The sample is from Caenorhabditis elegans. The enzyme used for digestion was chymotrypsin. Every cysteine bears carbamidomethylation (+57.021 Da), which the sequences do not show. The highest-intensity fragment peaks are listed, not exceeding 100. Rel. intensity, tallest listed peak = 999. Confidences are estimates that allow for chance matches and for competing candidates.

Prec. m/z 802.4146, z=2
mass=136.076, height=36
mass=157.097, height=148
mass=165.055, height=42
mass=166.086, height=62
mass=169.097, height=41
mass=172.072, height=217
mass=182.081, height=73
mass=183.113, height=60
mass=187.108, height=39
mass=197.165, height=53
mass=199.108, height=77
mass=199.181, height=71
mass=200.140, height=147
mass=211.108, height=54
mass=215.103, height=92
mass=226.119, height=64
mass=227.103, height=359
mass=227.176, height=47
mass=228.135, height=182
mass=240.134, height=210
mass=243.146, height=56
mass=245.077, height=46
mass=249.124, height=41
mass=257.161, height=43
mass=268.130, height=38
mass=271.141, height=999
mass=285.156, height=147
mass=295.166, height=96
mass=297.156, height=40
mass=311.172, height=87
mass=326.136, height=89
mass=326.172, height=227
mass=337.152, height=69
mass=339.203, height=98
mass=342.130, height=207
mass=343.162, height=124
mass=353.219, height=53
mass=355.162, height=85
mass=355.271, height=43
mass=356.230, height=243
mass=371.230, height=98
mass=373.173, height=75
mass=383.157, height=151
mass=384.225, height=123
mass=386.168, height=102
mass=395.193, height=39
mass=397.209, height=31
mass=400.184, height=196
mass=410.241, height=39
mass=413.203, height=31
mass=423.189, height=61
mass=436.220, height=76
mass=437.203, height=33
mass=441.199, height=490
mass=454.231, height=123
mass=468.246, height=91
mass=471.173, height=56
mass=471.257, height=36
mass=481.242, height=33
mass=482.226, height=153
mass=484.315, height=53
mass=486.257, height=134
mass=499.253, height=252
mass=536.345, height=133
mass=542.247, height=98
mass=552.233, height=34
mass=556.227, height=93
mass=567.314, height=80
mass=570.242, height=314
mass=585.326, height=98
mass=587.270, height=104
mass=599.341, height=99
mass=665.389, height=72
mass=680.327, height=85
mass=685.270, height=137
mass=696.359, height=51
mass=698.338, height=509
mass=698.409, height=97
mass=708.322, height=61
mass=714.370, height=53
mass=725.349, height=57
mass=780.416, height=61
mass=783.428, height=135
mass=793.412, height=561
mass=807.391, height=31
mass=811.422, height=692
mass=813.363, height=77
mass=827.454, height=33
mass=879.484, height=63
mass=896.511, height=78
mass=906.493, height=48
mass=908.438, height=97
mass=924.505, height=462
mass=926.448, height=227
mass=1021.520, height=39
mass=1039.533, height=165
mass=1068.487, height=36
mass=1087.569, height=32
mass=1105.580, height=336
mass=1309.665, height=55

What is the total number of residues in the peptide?
14 amino acid residues.

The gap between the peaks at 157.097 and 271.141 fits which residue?
That is a gap of 114.044, so it matches asparagine (N) (residue mass 114.043).

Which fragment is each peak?
y1 +Y 182.081
y2 +L 295.166
y4 +KL 536.345
y5 +E 665.389
y6 +D 780.416
y7 +V 879.484
y9 +PE 1105.580
b2 +VG 157.097
b3 +N 271.141
b4 +L 384.225
b5 +D 499.253
b7 +PE 725.349
b10 +VDE 1068.487
b12 +KL 1309.665
y9-H2O 1087.569
b5-H2O 481.242
b5-NH3 482.226
b7-NH3 708.322
b8-NH3 807.391
a3 243.146
a4 356.230
a5 471.257
prec-H2O²⁺ 793.412
internal GNL 285.156
internal LDP 326.172
internal DPE 342.130
internal NLD 343.162
internal EKL-H2O 353.219
internal DEK-H2O 355.162
internal KLL 355.271
internal EKL 371.230
internal DEK 373.173
internal GNLD 400.184
internal DPEV 441.199
internal EKLL 484.315
internal DEKL 486.257
internal PEVDE 570.242
internal PEVDEK 698.338
immonium Y 136.076

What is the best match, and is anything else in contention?
VGNLDPEVDEKLLY
Reliability: confident, 99%

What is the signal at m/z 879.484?
The identity of the m/z 879.484 peak is y7: the last 7 residues (VDEKLLY), charge 1+.

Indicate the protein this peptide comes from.
Splicing factor 3B subunit 4 (sap-49, Q09442), residues 104 to 117 (other genes whose proteins hold it: 1).

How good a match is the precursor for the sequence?
The error is +0.3 ppm, given a calculated m/z of 802.4143.

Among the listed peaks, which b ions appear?
b2, b3, b4, b5, b7, b10 and b12.